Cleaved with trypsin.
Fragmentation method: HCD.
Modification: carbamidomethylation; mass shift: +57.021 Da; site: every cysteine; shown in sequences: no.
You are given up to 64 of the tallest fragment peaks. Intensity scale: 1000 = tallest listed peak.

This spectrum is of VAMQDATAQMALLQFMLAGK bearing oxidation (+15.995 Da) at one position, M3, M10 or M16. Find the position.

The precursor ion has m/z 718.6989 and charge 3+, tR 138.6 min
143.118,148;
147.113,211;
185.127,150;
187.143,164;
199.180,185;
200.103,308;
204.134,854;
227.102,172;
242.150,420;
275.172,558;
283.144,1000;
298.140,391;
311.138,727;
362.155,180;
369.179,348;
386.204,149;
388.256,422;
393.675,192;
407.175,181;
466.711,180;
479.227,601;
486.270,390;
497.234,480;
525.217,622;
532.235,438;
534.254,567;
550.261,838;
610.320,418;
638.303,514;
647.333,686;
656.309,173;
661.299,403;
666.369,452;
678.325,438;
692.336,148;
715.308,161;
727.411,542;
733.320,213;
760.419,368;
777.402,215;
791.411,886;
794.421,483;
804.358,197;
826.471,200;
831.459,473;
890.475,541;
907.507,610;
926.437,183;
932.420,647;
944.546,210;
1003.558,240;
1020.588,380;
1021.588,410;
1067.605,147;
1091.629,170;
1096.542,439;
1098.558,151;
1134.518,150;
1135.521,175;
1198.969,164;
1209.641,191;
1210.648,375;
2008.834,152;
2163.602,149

The peptide is VAM[Oxidation]QDATAQMALLQFMLAGK; the site is M3. There is a fit between b7 at 733.320, b8 at 804.358 and b9 at 932.420 and M3, and none between b7 at 733.320, b8 at 804.358 and b9 at 932.420 and M10. Localization to M3 is in line with y7 at 794.421, y8 at 907.507 and b9 at 932.420; localization to M16 is not.

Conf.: 0.99
Marked peaks: 147.113: y1 +K | 204.134: y2 +G | 275.172: y3 +A | 388.256: y4 +L | 666.369: y6 +FM | 794.421: y7 +Q | 907.507: y8 +L | 1020.588: y9 +L | 1091.629: y10 +A | 733.320: b7 | 804.358: b8 +A | 932.420: b9 +Q | 777.402: y7-NH3 | 890.475: y8-NH3 | 1003.558: y9-NH3 | 497.234: b5-CH4SO | 715.308: b7-H2O | 143.118: a2 | 242.150: int. LAG | 407.175: int. QFM | 1021.588: y9 isotope
Probably co-isolated: GIPGGHEFTSLILAILNTDGK, charge 3, m/z 718.39; its peaks: 534.254: y5 | 647.333: y6 | 760.419: y7 | 831.459: y8 | 944.546: y9 | 1096.542: b11